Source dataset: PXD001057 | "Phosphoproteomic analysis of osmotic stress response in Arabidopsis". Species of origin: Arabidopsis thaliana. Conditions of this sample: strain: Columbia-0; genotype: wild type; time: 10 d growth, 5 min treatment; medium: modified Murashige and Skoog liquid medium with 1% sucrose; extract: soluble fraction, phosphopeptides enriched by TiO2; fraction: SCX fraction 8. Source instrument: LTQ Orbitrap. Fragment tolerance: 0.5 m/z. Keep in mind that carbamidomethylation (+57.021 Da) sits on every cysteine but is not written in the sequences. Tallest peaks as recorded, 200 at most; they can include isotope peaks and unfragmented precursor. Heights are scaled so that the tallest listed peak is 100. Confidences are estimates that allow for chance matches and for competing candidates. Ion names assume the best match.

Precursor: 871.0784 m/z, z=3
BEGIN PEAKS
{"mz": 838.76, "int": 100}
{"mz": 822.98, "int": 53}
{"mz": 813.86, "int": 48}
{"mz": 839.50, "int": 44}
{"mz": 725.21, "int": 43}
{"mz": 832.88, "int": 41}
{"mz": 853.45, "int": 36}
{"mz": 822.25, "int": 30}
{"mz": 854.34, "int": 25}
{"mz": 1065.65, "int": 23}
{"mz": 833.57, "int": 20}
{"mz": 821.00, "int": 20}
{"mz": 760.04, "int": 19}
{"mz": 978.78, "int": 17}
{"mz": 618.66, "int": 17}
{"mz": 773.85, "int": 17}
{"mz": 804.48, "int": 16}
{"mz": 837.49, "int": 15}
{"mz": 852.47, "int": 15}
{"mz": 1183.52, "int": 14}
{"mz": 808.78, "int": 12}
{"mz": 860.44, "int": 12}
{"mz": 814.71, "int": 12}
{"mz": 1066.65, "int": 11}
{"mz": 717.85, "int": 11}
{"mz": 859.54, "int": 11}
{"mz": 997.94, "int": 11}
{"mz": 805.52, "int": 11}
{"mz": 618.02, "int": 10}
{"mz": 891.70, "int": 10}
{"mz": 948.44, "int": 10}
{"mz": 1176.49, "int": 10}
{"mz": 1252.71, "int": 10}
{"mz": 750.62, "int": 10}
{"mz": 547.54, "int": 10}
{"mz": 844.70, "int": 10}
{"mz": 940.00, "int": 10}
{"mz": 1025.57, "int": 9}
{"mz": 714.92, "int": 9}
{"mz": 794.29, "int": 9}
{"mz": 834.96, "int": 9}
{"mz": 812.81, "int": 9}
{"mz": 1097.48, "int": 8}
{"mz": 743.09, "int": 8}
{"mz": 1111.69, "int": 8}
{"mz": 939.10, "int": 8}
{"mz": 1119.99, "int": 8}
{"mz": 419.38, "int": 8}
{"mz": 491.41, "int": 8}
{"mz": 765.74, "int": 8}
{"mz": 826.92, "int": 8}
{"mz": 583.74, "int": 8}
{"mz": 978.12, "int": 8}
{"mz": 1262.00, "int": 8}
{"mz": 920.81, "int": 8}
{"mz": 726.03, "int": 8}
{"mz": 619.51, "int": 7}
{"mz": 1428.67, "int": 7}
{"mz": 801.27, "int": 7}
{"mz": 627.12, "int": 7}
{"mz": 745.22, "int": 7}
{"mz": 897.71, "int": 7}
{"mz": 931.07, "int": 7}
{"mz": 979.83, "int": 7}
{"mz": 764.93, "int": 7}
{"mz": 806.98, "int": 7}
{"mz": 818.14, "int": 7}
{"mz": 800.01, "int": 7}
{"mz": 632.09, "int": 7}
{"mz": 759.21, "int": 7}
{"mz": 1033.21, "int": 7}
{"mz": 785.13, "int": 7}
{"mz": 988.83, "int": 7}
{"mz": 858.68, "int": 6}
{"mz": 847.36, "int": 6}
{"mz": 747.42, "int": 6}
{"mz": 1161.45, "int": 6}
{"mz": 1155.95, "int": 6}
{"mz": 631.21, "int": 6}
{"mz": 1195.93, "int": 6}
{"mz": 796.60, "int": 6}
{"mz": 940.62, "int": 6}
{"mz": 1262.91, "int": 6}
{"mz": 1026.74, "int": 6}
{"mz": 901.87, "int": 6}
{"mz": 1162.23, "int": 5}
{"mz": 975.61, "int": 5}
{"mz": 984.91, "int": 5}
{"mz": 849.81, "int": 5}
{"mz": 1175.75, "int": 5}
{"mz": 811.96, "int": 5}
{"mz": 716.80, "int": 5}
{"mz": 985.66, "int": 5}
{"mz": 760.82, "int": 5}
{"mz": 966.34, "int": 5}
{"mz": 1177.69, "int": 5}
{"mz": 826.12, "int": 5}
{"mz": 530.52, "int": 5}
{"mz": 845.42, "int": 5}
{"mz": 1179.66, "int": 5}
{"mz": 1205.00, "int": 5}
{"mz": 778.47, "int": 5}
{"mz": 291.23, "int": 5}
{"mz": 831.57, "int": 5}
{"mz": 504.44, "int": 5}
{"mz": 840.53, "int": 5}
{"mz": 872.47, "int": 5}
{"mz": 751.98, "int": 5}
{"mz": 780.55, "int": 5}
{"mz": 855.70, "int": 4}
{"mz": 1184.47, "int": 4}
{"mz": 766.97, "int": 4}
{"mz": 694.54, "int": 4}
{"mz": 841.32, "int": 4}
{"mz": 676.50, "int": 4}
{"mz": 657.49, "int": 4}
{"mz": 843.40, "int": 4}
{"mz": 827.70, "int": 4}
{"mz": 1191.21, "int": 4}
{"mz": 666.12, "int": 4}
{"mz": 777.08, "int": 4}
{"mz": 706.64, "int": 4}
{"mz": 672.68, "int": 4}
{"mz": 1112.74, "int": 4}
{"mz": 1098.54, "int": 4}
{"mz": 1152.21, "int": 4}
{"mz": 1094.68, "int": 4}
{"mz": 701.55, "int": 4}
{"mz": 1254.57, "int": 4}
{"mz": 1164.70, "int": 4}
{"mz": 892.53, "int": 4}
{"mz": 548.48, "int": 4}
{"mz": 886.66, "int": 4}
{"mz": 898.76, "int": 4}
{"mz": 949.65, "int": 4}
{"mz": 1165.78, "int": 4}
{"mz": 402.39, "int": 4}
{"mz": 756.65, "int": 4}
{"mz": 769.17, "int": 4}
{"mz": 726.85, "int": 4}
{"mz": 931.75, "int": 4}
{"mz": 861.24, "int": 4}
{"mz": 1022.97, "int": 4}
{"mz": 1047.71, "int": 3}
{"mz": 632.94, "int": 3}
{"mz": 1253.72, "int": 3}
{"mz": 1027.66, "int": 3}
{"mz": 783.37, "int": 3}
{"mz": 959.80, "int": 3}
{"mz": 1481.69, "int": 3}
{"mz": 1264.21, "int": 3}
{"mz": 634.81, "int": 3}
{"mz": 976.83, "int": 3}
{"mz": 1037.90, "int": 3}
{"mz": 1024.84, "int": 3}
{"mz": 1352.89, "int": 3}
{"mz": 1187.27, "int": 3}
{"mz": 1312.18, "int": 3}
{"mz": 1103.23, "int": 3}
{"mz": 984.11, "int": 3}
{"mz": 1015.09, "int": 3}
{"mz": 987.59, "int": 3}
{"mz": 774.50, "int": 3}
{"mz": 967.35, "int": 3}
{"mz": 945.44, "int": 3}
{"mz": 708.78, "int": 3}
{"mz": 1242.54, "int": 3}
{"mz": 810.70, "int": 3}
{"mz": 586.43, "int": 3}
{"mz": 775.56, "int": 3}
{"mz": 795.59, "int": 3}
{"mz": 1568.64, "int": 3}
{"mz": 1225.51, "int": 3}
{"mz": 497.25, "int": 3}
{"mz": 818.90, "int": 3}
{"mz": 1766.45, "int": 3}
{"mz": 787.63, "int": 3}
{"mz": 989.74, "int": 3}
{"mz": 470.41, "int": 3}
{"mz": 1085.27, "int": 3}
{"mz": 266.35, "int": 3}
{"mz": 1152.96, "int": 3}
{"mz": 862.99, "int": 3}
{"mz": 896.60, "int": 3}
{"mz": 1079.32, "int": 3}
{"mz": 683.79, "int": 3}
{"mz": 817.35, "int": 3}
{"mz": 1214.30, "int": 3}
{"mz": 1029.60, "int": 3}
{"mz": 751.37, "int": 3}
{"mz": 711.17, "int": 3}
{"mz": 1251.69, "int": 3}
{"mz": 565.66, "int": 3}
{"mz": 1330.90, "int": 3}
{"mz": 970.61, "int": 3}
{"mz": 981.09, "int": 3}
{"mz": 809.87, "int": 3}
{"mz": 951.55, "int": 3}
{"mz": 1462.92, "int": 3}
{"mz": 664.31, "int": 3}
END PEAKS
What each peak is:
ion	m/z
y4	419.38
y5 +Q	547.54
y6 +A	618.66
y8 +SV	804.48
y9 +S	891.70
y10 +S	978.78
y11 +S	1065.65
y12 +V	1164.70
y14(2+) +S[Phospho]P	714.92
y15(2+) +A	750.62
y16(2+) +S	794.29
y23(2+)	1176.49
y24(3+) +F	833.57
b8	897.71
b9 +Q	1025.57
b14(2+)	773.85
b19(2+)	997.94
b21(2+) +AQ	1097.48
b12-H3PO4	1252.71
b12-H3PO4(2+)	627.12
b15-H2O(2+)	808.78
b17-H3PO4(2+)	855.70
y21(3+) or y7	717.85
prec-H3PO4(3+)	838.76
y5 isotope	548.48
y6 isotope	619.51
y8 isotope	805.52
y9 isotope	892.53
b8 isotope	898.76
y10 isotope	979.83
b9 isotope	1026.74
y11 isotope	1066.65
b12-H3PO4 isotope	1253.72
ID: LFLSHNGQQSAS[Phospho]PVSSSSVAQQSGK [fairly high]
PTMs: phosphorylation on S12
Molecular formula: C106H172N33O42P
Monoisotopic mass: 2610.2075 Da
Precursor mass error: +2.2 ppm
Share of listed intensity explained: 27%
Measured neutral mass: 2610.213 Da
Stretches of unproven order: L3-Q8, S12-P13, S18-V19, Q22-K25